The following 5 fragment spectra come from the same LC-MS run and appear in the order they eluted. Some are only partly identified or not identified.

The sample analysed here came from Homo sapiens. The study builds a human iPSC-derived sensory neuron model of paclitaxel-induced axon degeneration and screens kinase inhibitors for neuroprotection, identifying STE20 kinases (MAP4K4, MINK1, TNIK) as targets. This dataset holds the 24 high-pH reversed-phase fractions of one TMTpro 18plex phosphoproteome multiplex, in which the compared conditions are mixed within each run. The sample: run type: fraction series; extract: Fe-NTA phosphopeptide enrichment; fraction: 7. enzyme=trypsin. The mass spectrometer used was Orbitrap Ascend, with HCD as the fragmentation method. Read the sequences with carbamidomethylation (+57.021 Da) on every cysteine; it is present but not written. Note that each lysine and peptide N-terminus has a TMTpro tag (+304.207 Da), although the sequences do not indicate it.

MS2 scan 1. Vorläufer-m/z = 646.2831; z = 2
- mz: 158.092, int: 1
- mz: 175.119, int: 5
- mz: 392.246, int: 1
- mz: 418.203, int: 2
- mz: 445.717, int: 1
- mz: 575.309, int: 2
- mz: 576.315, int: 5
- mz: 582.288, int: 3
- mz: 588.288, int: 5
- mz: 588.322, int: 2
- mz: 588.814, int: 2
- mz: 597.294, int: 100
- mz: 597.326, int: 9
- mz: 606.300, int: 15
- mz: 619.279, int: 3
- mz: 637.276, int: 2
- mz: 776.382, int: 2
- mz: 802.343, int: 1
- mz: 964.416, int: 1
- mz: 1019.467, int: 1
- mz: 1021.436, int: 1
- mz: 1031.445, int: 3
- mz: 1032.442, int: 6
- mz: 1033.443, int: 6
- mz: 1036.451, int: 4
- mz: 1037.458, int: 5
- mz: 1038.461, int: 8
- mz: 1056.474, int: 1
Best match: SGGS(ph)GGSGGER
Chance of being right: 0.85
Marked peaks:
- mz: 158.092, int: 1 y1-NH3
- mz: 175.119, int: 5 y1
- mz: 392.246, int: 1 b1
- mz: 418.203, int: 2 y4
- mz: 445.717, int: 1 none
- mz: 575.309, int: 2 b4-H3PO4
- mz: 576.315, int: 5 none
- mz: 582.288, int: 3 none
- mz: 588.288, int: 5 none
- mz: 588.322, int: 2 none
- mz: 588.814, int: 2 none
- mz: 597.294, int: 100 parent-H3PO4^2
- mz: 597.326, int: 9 none
- mz: 606.300, int: 15 none
- mz: 619.279, int: 3 y7
- mz: 637.276, int: 2 parent-H2O^2
- mz: 776.382, int: 2 b7-H3PO4
- mz: 802.343, int: 1 y10-H3PO4
- mz: 964.416, int: 1 none
- mz: 1019.467, int: 1 b10-H3PO4
- mz: 1021.436, int: 1 none
- mz: 1031.445, int: 3 none
- mz: 1032.442, int: 6 none
- mz: 1033.443, int: 6 none
- mz: 1036.451, int: 4 none
- mz: 1037.458, int: 5 none
- mz: 1038.461, int: 8 none
- mz: 1056.474, int: 1 none

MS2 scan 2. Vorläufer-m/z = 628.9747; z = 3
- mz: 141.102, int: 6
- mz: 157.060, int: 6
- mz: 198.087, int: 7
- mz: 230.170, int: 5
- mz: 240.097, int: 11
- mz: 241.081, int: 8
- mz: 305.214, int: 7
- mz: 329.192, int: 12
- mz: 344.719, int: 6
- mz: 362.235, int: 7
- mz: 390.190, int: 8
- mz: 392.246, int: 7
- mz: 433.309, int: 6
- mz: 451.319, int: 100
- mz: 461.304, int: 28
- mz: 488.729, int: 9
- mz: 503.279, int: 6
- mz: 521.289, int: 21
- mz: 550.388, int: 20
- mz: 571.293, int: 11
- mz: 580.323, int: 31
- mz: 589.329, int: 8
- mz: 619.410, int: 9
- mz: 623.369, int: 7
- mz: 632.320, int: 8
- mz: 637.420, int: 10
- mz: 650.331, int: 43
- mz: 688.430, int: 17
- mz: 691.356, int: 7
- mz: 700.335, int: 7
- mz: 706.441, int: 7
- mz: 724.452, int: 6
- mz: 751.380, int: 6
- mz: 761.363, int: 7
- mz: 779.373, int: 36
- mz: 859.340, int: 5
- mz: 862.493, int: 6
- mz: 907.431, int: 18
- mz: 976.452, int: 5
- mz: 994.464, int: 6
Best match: SEEEQSS(ph)SSVK
Chance of being right: 0.45
Competing matches: SEEEQS(ph)SSSVK [0.35]; SEEEQSSS(ph)SVK [0.15]
Marked peaks for the leading candidate:
- mz: 141.102, int: 6 none
- mz: 157.060, int: 6 none
- mz: 198.087, int: 7 none
- mz: 230.170, int: 5 none
- mz: 240.097, int: 11 none
- mz: 241.081, int: 8 none
- mz: 305.214, int: 7 whole tag
- mz: 329.192, int: 12 none
- mz: 344.719, int: 6 none
- mz: 362.235, int: 7 none
- mz: 390.190, int: 8 none
- mz: 392.246, int: 7 b1
- mz: 433.309, int: 6 y1-H2O
- mz: 451.319, int: 100 y1
- mz: 461.304, int: 28 none
- mz: 488.729, int: 9 none
- mz: 503.279, int: 6 b2-H2O
- mz: 521.289, int: 21 b2
- mz: 550.388, int: 20 y2
- mz: 571.293, int: 11 none
- mz: 580.323, int: 31 none
- mz: 589.329, int: 8 none
- mz: 619.410, int: 9 y3-H2O
- mz: 623.369, int: 7 none
- mz: 632.320, int: 8 b3-H2O
- mz: 637.420, int: 10 y3
- mz: 650.331, int: 43 b3
- mz: 688.430, int: 17 none
- mz: 691.356, int: 7 none
- mz: 700.335, int: 7 none
- mz: 706.441, int: 7 y4-H2O
- mz: 724.452, int: 6 y4
- mz: 751.380, int: 6 a4
- mz: 761.363, int: 7 b4-H2O
- mz: 779.373, int: 36 b4
- mz: 859.340, int: 5 none
- mz: 862.493, int: 6 none
- mz: 907.431, int: 18 b5
- mz: 976.452, int: 5 b6-H2O
- mz: 994.464, int: 6 b6

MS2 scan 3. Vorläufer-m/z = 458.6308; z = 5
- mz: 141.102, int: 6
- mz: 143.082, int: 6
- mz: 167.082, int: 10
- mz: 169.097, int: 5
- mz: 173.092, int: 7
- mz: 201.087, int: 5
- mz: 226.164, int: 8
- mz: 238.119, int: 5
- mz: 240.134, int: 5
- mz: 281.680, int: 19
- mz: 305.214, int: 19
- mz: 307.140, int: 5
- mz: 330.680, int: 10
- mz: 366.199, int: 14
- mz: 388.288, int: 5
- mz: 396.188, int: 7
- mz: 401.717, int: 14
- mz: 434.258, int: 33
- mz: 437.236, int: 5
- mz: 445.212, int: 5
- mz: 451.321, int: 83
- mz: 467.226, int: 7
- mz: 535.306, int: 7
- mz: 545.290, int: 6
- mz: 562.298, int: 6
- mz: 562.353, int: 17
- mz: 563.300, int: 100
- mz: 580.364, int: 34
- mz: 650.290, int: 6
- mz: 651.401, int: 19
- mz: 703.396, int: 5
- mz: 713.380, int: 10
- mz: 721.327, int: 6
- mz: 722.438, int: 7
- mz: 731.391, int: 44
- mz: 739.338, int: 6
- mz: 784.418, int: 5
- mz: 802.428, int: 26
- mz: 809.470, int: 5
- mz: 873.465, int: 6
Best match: EEPAAAGSGAAS(ph)PSAAEK
Chance of being right: 0.70
Competing matches: EEPAAAGS(ph)GAASPSAAEK [0.25]
Marked peaks for the leading candidate:
- mz: 141.102, int: 6 int. PA-CO
- mz: 143.082, int: 6 int. AA
- mz: 167.082, int: 10 none
- mz: 169.097, int: 5 int. PA
- mz: 173.092, int: 7 int. AE-CO
- mz: 201.087, int: 5 int. AE
- mz: 226.164, int: 8 y1^2
- mz: 238.119, int: 5 none
- mz: 240.134, int: 5 int. PAA
- mz: 281.680, int: 19 y2-H2O^2
- mz: 305.214, int: 19 whole tag
- mz: 307.140, int: 5 none
- mz: 330.680, int: 10 none
- mz: 366.199, int: 14 none
- mz: 388.288, int: 5 none
- mz: 396.188, int: 7 none
- mz: 401.717, int: 14 none
- mz: 434.258, int: 33 b1
- mz: 437.236, int: 5 none
- mz: 445.212, int: 5 none
- mz: 451.321, int: 83 y1
- mz: 467.226, int: 7 none
- mz: 535.306, int: 7 a2
- mz: 545.290, int: 6 b2-H2O
- mz: 562.298, int: 6 none
- mz: 562.353, int: 17 y2-H2O
- mz: 563.300, int: 100 b2
- mz: 580.364, int: 34 y2
- mz: 650.290, int: 6 none
- mz: 651.401, int: 19 y3
- mz: 703.396, int: 5 a4
- mz: 713.380, int: 10 b4-H2O
- mz: 721.327, int: 6 none
- mz: 722.438, int: 7 y4
- mz: 731.391, int: 44 b4
- mz: 739.338, int: 6 none
- mz: 784.418, int: 5 b5-H2O
- mz: 802.428, int: 26 b5
- mz: 809.470, int: 5 y5
- mz: 873.465, int: 6 b6

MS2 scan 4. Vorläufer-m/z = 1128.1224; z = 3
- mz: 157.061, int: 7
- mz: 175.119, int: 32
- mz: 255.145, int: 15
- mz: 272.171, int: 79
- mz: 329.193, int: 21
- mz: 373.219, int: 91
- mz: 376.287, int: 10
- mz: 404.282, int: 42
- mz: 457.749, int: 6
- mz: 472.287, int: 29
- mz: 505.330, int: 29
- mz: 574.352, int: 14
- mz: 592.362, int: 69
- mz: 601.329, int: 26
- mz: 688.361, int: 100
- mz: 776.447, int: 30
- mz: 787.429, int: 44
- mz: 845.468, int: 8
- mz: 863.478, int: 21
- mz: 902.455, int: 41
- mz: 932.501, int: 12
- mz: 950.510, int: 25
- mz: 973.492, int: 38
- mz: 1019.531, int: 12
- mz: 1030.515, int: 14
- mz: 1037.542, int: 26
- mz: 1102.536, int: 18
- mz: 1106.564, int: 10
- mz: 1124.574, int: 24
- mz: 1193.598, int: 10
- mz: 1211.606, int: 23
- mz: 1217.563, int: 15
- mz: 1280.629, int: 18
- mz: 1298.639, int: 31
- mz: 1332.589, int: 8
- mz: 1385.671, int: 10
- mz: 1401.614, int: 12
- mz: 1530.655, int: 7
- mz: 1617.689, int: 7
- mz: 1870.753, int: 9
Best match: VTSPSSSSSSSSS(ph)DSES(ph)DDEADVSEVTPR
Chance of being right: 0.75
Competing matches: VTSPSSSSSSSSSDS(ph)ES(ph)DDEADVSEVTPR [0.10]; VTSPSSSSSSSS(ph)SDSES(ph)DDEADVSEVTPR [0.05]
Marked peaks for the leading candidate:
- mz: 157.061, int: 7 none
- mz: 175.119, int: 32 y1
- mz: 255.145, int: 15 y2-NH3
- mz: 272.171, int: 79 y2
- mz: 329.193, int: 21 none
- mz: 373.219, int: 91 y3
- mz: 376.287, int: 10 a1
- mz: 404.282, int: 42 b1
- mz: 457.749, int: 6 none
- mz: 472.287, int: 29 y4
- mz: 505.330, int: 29 b2
- mz: 574.352, int: 14 b3-H2O
- mz: 592.362, int: 69 b3
- mz: 601.329, int: 26 y5
- mz: 688.361, int: 100 y6
- mz: 776.447, int: 30 b5
- mz: 787.429, int: 44 y7
- mz: 845.468, int: 8 b6-H2O
- mz: 863.478, int: 21 b6
- mz: 902.455, int: 41 y8
- mz: 932.501, int: 12 b7-H2O
- mz: 950.510, int: 25 b7
- mz: 973.492, int: 38 y9
- mz: 1019.531, int: 12 b8-H2O
- mz: 1030.515, int: 14 none
- mz: 1037.542, int: 26 b8
- mz: 1102.536, int: 18 y10
- mz: 1106.564, int: 10 b9-H2O
- mz: 1124.574, int: 24 b9
- mz: 1193.598, int: 10 b10-H2O
- mz: 1211.606, int: 23 b10
- mz: 1217.563, int: 15 y11
- mz: 1280.629, int: 18 b11-H2O
- mz: 1298.639, int: 31 b11
- mz: 1332.589, int: 8 y12
- mz: 1385.671, int: 10 b12
- mz: 1401.614, int: 12 y13-H3PO4
- mz: 1530.655, int: 7 y14-H3PO4
- mz: 1617.689, int: 7 y15-H3PO4
- mz: 1870.753, int: 9 none

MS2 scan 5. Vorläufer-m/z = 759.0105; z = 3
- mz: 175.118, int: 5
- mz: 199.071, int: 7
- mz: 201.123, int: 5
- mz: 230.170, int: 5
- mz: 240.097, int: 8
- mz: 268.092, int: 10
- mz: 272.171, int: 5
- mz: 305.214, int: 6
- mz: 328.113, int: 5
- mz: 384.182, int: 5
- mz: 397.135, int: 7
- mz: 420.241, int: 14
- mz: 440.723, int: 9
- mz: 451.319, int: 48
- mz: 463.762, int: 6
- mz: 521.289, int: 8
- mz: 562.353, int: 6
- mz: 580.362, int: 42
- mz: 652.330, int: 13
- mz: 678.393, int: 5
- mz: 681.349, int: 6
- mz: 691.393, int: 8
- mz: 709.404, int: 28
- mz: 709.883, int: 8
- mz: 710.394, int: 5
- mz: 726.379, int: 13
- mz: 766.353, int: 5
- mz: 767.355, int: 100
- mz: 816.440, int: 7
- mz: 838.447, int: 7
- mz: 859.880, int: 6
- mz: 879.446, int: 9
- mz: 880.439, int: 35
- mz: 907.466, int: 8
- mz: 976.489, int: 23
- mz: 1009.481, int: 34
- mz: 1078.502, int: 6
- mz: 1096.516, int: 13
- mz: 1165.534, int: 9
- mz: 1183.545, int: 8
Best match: DTMDLESSSS(ph)EEEK
Chance of being right: 0.80
Competing matches: DTMDLESSS(ph)SEEEK [0.15]
Marked peaks for the leading candidate:
- mz: 175.118, int: 5 none
- mz: 199.071, int: 7 none
- mz: 201.123, int: 5 none
- mz: 230.170, int: 5 none
- mz: 240.097, int: 8 none
- mz: 268.092, int: 10 none
- mz: 272.171, int: 5 none
- mz: 305.214, int: 6 whole tag
- mz: 328.113, int: 5 none
- mz: 384.182, int: 5 none
- mz: 397.135, int: 7 none
- mz: 420.241, int: 14 b1
- mz: 440.723, int: 9 none
- mz: 451.319, int: 48 y1
- mz: 463.762, int: 6 none
- mz: 521.289, int: 8 b2
- mz: 562.353, int: 6 y2-H2O
- mz: 580.362, int: 42 y2
- mz: 652.330, int: 13 b3
- mz: 678.393, int: 5 none
- mz: 681.349, int: 6 none
- mz: 691.393, int: 8 y3-H2O
- mz: 709.404, int: 28 y3
- mz: 709.883, int: 8 none
- mz: 710.394, int: 5 none
- mz: 726.379, int: 13 none
- mz: 766.353, int: 5 none
- mz: 767.355, int: 100 b4
- mz: 816.440, int: 7 none
- mz: 838.447, int: 7 y4
- mz: 859.880, int: 6 none
- mz: 879.446, int: 9 none
- mz: 880.439, int: 35 b5
- mz: 907.466, int: 8 y5-H3PO4
- mz: 976.489, int: 23 none
- mz: 1009.481, int: 34 b6
- mz: 1078.502, int: 6 b7-H2O
- mz: 1096.516, int: 13 b7
- mz: 1165.534, int: 9 b8-H2O
- mz: 1183.545, int: 8 b8